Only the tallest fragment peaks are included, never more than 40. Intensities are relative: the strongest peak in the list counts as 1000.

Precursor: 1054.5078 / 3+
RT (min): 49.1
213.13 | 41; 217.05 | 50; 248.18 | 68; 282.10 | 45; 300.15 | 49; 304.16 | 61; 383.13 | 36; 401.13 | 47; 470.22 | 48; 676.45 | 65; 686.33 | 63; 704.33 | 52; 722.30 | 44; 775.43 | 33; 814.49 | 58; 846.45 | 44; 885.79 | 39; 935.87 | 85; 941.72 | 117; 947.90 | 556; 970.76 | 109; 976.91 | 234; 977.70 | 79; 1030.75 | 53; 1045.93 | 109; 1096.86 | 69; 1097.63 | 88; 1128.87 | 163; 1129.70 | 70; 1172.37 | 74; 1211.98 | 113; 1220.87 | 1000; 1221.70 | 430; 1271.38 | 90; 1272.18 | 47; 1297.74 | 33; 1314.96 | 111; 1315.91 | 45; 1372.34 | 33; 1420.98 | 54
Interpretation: FSSPDSTPSPTSSLSSEDKQHLAVELADTK - probable
PTMs: none; Elemental formula: C134H213N35O53; Theoretical neutral mass: 3160.5048 Da; Precursor mass error: -1.0 ppm; Matched intensity: 69%; Bond coverage: 12 of 29; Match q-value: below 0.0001; From protein: Protein Daple (Ccdc88c, Q6VGS5); Protein positions: 231-260; Observed mass: 3160.502 Da
Marked peaks: 217.05: b2-H2O; 248.18: y2; 304.16: b3-H2O; 676.45: y6; 704.33: b7-H2O; 722.30: b7; 775.43: y7; 814.49: y23(3+); 846.45: y8; 941.72: y9-H2O or y27-H2O(3+); 947.90: y27(3+); 970.76: y28-H2O(3+); 976.91: y28(3+) or y18-H2O(2+); 1096.86: y10; 1128.87: y21(2+); 1172.37: y22(2+); 1211.98: y23-H2O(2+); 1220.87: y23(2+); 1271.38: y24(2+); 1314.96: y25(2+); 1372.34: y26(2+); 1420.98: y27(2+)

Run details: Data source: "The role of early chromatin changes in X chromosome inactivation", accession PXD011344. The sample was prepared from Mus musculus. Digestion was done with trypsin. Data were collected with HCD fragmentation on Orbitrap Fusion. Low-resolution MS/MS; allow 0.5 m/z on fragment masses.